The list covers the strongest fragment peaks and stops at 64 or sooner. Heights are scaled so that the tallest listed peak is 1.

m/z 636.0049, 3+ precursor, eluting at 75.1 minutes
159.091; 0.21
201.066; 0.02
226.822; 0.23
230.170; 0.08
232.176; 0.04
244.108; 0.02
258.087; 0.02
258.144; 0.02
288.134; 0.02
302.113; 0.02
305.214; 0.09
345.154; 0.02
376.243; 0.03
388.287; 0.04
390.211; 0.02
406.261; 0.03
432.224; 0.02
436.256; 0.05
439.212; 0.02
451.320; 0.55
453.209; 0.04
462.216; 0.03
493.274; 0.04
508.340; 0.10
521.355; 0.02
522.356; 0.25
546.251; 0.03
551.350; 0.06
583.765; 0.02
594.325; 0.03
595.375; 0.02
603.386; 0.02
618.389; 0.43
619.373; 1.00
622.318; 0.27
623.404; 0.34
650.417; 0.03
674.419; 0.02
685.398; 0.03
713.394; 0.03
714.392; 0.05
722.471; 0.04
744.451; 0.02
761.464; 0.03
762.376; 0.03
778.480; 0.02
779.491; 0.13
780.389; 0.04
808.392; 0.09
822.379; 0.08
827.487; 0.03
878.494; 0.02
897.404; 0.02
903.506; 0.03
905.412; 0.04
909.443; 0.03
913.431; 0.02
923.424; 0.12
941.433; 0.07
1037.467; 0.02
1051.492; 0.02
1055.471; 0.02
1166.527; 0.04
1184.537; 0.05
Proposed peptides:
#1 (tmtpro)-MGEW(ox)TW(ox)GVTAK(tmtpro) (75%)
Measured neutral mass: 1904.993 Da
Interpreted peaks: {"y1": 451.32, "y3": 623.40, "b3": 622.32, "y2": 522.36, "W immonium": 159.09, "y5": 779.49, "tag ion": 305.21, "b1": 436.26, "b7": 1184.54, "b2": 493.27, "y4": 722.47, "b7-H2O": 1166.53, "a3": 594.33, "internal GVT": 258.14}

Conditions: Protein cleavage by trypsin. Instrument = Orbitrap Fusion Lumos.